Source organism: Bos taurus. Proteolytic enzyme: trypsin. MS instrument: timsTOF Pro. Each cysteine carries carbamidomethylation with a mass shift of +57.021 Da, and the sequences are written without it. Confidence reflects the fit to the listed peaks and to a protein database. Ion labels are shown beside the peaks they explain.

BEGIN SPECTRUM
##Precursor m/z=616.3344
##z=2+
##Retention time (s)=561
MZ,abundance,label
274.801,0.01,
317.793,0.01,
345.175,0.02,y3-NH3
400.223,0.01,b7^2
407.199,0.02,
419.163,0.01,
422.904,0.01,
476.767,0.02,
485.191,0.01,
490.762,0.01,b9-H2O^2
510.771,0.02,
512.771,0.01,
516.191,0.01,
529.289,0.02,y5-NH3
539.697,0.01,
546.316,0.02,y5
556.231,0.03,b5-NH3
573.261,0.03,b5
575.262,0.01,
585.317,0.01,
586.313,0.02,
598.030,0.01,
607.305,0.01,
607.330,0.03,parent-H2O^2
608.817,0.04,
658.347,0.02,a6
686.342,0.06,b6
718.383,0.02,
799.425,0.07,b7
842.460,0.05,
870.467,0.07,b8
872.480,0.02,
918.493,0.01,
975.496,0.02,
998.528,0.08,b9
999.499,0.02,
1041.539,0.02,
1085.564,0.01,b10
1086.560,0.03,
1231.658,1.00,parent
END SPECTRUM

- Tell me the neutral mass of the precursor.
  The neutral mass is 1230.654 Da, from (m/z − 1.00728) × 2.

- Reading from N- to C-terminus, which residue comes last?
  Lysine (K)

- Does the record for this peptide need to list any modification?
  No, nothing to report.

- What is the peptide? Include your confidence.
  ASREEILAQSK - firm

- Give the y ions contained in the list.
  y5.

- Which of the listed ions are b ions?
  b5, b6, b7, b8, b9 and b10.